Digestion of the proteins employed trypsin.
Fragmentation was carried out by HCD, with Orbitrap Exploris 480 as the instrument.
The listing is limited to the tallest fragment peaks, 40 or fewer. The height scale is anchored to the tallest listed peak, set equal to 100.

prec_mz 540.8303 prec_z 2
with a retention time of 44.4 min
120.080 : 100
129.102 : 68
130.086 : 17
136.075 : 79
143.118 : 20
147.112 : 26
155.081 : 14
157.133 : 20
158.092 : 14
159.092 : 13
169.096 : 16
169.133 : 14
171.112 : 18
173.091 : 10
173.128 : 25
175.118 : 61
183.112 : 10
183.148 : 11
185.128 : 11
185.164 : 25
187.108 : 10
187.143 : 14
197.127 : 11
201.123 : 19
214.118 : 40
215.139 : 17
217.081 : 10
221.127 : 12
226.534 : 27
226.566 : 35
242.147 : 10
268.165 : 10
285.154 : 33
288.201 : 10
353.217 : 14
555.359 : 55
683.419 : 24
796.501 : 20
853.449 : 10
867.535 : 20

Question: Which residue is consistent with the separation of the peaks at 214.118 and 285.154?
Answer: Difference 71.036, in line with alanine (A) (residue mass 71.037).

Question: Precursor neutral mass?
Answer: Evaluating 2 × (m/z − 1.00728) gives 1079.646 Da.

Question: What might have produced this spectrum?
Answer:
- VNAIQPGLIR	0.99

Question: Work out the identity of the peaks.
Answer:
175.118 → y1
288.201 → y2
555.359 → y5
683.419 → y6
796.501 → y7
867.535 → y8
214.118 → b2
285.154 → b3
158.092 → y1-NH3
268.165 → internal PGL

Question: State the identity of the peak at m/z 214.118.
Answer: m/z 214.118 is labelled b2, which refers to the first 2 residues (VN), charge 1+.

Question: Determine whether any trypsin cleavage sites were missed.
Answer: Zero missed sites.

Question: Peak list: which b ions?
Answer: b2 and b3.

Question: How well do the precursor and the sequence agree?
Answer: Since the calculated m/z is 540.8298, the error works out to +0.8 ppm.